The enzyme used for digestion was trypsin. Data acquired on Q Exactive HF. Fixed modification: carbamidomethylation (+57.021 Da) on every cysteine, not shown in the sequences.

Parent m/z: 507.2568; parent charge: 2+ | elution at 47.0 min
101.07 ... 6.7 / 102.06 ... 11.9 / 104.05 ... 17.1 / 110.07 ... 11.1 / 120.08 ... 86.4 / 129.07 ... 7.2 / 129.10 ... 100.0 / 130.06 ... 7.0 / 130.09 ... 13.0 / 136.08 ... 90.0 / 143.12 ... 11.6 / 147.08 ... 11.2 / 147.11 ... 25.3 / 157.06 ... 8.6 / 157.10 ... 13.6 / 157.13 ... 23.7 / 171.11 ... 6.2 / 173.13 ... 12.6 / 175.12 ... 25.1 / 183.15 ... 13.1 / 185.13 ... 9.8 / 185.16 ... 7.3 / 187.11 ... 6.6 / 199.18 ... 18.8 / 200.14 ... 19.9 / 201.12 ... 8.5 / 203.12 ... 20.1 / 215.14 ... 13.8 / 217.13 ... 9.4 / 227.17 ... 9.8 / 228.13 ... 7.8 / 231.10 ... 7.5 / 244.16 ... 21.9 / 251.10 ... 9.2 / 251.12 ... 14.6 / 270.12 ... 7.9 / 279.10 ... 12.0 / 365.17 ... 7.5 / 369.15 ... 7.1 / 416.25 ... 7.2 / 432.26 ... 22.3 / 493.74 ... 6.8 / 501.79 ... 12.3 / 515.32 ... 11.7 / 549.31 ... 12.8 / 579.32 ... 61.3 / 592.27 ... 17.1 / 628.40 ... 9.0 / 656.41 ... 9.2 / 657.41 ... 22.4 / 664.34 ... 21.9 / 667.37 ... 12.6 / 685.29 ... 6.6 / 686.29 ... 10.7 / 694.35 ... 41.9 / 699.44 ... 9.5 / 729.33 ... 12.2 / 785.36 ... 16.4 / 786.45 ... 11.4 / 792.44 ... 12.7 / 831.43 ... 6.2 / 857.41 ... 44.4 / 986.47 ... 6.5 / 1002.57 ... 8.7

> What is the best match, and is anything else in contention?
GVYDFGSIR (0.99)

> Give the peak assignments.
120.08 -> F immonium, 129.10 -> a2+, 136.08 -> Y immonium, 157.10 -> b2+, 173.13 -> internal SI-CO, 175.12 -> y1+, 201.12 -> internal SI, 251.10 -> internal YD-CO, 279.10 -> internal YD, 432.26 -> y4+, 579.32 -> y5+, 694.35 -> y6+, 857.41 -> y7+

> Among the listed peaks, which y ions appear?
y1, y4, y5, y6 and y7.

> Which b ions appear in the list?
b2.